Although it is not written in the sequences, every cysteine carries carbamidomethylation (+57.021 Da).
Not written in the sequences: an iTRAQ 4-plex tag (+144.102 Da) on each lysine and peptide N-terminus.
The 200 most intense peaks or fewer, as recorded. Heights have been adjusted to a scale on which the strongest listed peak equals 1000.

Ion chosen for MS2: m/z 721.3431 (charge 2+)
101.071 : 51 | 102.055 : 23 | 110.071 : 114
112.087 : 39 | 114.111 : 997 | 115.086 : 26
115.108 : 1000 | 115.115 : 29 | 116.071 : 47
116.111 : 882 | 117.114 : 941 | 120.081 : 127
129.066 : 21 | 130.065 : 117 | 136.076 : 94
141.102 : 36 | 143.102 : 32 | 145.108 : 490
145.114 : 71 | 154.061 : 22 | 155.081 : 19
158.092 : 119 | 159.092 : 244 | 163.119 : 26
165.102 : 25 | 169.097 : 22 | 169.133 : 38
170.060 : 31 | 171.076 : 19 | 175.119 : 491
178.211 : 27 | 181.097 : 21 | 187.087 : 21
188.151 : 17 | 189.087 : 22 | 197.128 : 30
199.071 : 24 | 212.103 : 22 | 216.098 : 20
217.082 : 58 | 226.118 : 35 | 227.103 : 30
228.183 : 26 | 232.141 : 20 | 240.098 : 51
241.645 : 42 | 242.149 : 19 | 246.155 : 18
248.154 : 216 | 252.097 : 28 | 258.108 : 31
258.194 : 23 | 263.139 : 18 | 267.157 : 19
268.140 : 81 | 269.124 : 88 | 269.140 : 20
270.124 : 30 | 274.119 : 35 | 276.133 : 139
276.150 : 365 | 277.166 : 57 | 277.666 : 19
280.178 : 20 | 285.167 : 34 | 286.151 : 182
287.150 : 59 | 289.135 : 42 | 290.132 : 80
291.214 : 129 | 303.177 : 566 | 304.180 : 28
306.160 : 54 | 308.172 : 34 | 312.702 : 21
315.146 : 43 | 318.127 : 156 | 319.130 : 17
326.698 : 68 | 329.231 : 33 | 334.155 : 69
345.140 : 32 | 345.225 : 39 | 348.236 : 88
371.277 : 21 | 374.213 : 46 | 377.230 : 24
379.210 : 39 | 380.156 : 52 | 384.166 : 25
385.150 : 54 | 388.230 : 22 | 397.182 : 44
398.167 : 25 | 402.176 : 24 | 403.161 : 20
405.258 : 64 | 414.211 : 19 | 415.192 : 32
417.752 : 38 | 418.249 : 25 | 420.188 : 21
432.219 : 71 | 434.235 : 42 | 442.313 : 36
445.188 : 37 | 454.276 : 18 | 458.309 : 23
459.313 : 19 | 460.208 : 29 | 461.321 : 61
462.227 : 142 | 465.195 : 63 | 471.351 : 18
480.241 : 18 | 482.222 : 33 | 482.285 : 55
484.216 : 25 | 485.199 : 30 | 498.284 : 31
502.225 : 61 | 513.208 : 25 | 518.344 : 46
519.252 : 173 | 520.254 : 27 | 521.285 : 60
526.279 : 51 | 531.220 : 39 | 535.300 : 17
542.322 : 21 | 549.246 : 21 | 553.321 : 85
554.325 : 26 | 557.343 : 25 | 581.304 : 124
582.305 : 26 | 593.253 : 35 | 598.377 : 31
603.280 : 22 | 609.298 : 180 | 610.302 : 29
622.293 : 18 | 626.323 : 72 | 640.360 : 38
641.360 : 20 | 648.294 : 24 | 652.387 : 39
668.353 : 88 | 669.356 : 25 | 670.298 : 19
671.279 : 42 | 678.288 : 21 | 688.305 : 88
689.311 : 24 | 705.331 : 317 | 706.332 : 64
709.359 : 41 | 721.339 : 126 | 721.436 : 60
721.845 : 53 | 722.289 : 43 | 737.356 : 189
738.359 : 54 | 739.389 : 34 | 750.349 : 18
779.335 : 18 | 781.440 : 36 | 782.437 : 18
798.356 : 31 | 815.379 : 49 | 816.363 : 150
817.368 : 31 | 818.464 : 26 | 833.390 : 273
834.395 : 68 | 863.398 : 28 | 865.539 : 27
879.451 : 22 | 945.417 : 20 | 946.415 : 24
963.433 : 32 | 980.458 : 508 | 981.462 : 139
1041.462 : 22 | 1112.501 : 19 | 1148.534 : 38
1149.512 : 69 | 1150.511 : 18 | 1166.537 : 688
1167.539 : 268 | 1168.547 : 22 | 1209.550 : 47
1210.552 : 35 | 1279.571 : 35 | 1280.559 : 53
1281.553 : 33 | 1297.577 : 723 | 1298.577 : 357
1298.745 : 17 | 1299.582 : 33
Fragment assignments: 175.12: y1 +R, 303.18: y2 +Q, 432.22: y3 +E, 519.25: y4 +S, 705.33: y5 +W, 833.39: y6 +Q, 980.46: y7 +F, 1166.54: y8 +W, 276.15: b1 +M, 462.23: b2 +W, 609.30: b3 +F, 737.36: b4 +Q, 158.09: y1-17, 285.17: y2-18, 286.15: y2-17, 414.21: y3-18, 415.19: y3-17, 502.23: y4-17, 688.31: y5-17, 815.38: y6-18, 816.36: y6-17, 963.43: y7-17, 482.22: y7-17^2+, 1148.53: y8-18, 1149.51: y8-17, 248.15: a1, 434.24: a2, 581.30: a3, 709.36: a4, 721.34: precursor^2+, 189.09: int SE-28, 199.07: int SE-18, 217.08: int SE, 240.10: int EQ-18, 258.11: int EQ, 274.12: int WS, 276.13: int FQ, 287.15: int QW-28, 306.16: int WF-28, 315.15: int QW, 334.16: int WF, 345.14: int SEQ, 384.17: int QWS-18, 385.15: int WSE-18, 402.18: int QWS, 403.16: int WSE, 531.22: int QWSE, 549.25: int FQWS, 648.29: int WFQW, 101.07: Q immonium, 102.06: E immonium, 112.09: R-17 immonium, 120.08: F immonium, 159.09: W immonium, 145.11: intact tag, 114.11: reporter, 115.11: reporter, 115.12: reporter, 116.11: reporter, 117.11: reporter, 304.18: y2 M+1, 520.25: y4 M+1, 582.31: a3 M+1, 610.30: b3 M+1, 689.31: y5-17 M+1, 706.33: y5 M+1, 721.85: precursor^2+ M+1, 738.36: b4 M+1, 817.37: y6-17 M+1, 834.40: y6 M+1, 981.46: y7 M+1, 1150.51: y8-17 M+1, 1167.54: y8 M+1, 1168.55: y8 M+2
What it could be:
- MWFQWSEQR - 0.99
Molecular formula: C64[13C]3H92N17[15N]O16S; Monoisotopic mass: 1440.6730 Da; Precursor mass error: -1.0 ppm; Share of listed intensity explained: 68%; Source protein: Surfeit locus protein 4 (Surf4, Q64310); Order not shown by the fragments: none

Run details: Sample organism: Mus musculus. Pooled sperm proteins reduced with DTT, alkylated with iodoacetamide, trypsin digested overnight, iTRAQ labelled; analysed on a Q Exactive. Recorded for this sample: material: sperm; itraq mix: Cmtm4 knockout and wild type. Digestion enzyme: trypsin. Measurements were performed with Q Exactive as the instrument.